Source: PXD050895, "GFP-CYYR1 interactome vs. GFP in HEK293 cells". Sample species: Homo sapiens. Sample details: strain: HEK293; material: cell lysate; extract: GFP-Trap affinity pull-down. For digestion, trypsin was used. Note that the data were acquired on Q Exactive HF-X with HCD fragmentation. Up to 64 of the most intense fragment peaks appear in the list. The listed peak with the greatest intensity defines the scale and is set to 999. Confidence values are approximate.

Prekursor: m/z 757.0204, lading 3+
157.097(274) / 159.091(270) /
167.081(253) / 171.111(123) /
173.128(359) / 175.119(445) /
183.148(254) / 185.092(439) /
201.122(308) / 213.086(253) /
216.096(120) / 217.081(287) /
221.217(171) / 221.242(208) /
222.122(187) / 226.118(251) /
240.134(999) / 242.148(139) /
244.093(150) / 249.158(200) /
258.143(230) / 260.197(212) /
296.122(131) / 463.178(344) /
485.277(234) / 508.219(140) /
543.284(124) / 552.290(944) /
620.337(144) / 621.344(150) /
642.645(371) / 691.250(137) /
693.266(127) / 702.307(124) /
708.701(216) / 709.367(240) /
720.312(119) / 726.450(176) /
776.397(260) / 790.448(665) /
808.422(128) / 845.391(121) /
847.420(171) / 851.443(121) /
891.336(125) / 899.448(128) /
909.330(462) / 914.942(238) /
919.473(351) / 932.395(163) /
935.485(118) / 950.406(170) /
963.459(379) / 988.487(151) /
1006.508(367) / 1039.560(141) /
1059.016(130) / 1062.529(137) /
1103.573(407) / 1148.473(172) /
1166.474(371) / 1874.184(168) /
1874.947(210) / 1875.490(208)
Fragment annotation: [(260.197, "y2"), (620.337, "y5"), (790.448, "y7"), (1006.508, "y9"), (1103.573, "y10"), (552.290, "y10^2"), (258.143, "b2"), (720.312, "b6"), (950.406, "b8"), (1166.474, "b10"), (726.450, "y7-64"), (543.284, "y10-18^2"), (240.134, "b2-18"), (702.307, "b6-18"), (932.395, "b8-18"), (1148.473, "b10-18"), (463.178, "int PSYD"), (693.266, "int PSYDTE")]
Candidate: EKPSYDTETDPSEGLM[Oxidation]NVLK
How sure: fairly confident
Modifications: oxidation on M16
Chemical formula: C96H153N23O38S
Calculated mass: 2268.0468 Da
Precursor mass error: -3.3 ppm
Bond coverage: 8 of 19
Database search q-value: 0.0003
From protein: Calcyclin-binding protein (CACYBP, Q9HB71)
Order not fixed by the main ion series: E1-K2, P3-D6, T7-E8, T9-D10, S12-E13, G14-L15, M16-V18, L19-K20